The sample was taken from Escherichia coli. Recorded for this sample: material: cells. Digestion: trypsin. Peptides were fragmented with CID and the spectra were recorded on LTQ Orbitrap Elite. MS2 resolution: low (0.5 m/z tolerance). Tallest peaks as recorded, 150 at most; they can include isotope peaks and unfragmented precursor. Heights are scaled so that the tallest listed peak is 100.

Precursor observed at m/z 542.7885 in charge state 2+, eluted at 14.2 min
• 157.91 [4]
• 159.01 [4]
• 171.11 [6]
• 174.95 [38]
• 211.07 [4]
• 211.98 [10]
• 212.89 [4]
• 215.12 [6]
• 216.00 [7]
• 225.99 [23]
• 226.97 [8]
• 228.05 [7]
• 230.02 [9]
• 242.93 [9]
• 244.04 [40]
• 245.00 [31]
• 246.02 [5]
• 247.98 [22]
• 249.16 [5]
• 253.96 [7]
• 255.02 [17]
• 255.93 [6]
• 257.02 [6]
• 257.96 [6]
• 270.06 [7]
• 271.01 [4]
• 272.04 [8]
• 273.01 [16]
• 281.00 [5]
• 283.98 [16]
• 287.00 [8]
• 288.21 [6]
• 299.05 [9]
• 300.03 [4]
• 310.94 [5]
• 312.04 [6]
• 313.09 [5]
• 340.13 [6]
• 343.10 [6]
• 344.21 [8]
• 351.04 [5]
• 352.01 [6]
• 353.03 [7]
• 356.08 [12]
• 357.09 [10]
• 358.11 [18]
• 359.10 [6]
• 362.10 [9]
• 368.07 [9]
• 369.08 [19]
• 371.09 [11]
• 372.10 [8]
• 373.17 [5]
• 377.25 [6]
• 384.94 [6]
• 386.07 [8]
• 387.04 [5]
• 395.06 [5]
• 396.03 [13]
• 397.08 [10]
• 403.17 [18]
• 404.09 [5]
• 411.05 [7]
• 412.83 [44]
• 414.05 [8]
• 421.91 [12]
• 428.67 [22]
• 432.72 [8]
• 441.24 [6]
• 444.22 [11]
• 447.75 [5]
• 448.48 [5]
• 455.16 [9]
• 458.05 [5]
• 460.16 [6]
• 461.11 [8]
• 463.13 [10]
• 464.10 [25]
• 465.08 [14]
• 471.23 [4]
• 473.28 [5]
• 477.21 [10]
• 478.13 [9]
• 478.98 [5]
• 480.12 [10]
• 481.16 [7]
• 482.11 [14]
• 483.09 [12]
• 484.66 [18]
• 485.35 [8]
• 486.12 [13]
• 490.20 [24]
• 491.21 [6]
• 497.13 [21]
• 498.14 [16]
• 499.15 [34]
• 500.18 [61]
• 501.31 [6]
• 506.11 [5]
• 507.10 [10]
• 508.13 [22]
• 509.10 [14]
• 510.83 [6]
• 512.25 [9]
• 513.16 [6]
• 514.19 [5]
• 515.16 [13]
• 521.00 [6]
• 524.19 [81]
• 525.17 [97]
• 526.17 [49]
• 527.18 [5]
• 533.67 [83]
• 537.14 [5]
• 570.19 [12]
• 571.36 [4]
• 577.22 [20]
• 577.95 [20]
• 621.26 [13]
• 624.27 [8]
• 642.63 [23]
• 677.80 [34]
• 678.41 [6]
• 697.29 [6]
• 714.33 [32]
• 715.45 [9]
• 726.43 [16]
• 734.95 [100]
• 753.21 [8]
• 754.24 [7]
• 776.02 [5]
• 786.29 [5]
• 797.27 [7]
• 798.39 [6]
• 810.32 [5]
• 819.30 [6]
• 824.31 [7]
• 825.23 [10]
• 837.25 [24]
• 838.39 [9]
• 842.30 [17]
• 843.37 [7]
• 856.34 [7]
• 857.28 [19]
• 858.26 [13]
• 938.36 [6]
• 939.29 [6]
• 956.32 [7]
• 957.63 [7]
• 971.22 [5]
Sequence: IEQHLSETK
Est. probability: 0.95
Not ruled out: IEQHISETK [0.05]
The I/L forms fit the peaks equally well.
Mods: none
Molecular formula: C46H77N13O17
Monoisotopic mass: 1083.5560 Da
Mass error: +5.9 ppm
Intensity explained: 20%
Bonds covered: 7 of 8
Protein: Protein YciE (yciE, P21363)
Location: 42-50
Neutral mass: 1083.562 Da
Peak labels, assuming the first:
| m/z | ion |
|---|---|
| 533.67 | precursor-H2O++ |
| 714.33 | y6 |
| 464.10 | y4 |
| 837.25 | b7 |
| 490.20 | b4-H2O |
| 247.98 | y2 |
| 508.13 | b4 |
| 577.22 | y5 |
| 842.30 | y7 |
| 621.26 | b5 |
| 486.12 | y8++ |
| 371.09 | b3 |
| 715.45 | y6 13C |
| 230.02 | y2-H2O |
| 242.93 | b2 |
| 838.39 | b7 13C |
| 353.03 | b3-H2O |
| 824.31 | y7-H2O |
| 843.37 | y7 13C |
| 819.30 | b7-H2O |
| 697.29 | y6-NH3 |
| 343.10 | a3 |
| 938.36 | b8 |
| 215.12 | a2 |